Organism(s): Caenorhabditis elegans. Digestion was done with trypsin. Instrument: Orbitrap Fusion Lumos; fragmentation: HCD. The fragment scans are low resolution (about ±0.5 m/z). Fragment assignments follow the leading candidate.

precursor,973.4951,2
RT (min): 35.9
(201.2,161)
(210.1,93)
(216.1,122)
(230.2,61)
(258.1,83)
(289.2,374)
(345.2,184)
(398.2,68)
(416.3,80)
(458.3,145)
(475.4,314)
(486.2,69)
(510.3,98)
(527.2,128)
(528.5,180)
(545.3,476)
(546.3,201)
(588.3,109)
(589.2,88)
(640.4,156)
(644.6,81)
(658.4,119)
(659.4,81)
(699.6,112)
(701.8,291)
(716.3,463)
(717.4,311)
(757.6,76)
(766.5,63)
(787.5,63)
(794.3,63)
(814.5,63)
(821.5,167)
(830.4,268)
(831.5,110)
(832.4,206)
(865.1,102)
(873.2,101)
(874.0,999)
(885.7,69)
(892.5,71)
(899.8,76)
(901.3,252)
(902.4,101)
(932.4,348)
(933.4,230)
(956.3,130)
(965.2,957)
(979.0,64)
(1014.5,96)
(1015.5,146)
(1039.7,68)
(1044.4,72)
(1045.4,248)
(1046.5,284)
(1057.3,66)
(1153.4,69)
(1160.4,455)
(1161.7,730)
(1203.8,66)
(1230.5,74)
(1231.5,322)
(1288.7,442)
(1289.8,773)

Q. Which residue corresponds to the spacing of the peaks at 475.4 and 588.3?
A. The step is 112.9; leucine or isoleucine (L/I) has residue mass 113.1 and matches it.

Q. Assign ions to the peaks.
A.
201.2: b2
289.2: y3
398.2: b4-H2O
416.3: b4
475.4: y5
527.2: b5-H2O
545.3: b5
546.3: b5 M+1
588.3: y6
640.4: b6-H2O
658.4: b6
701.8: y13²⁺
716.3: y7
814.5: y8-NH3
901.3: b8
902.4: b8 M+1
932.4: y9
933.4: y9 M+1
1014.5: b9
1045.4: y10
1160.4: y11
1230.5: b11
1288.7: y12

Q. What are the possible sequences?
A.
1. SLSQEIKDLTDQLGEGGR 99%

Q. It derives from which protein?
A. Myosin-4 (unc-54, P02566), residues 1513 to 1530.

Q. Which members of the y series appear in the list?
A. y3, y5, y6, y7, y9, y10, y11, y12 and y13.

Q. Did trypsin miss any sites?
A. 1 missed: after K7.

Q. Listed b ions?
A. b2, b4, b5, b6, b8, b9 and b11.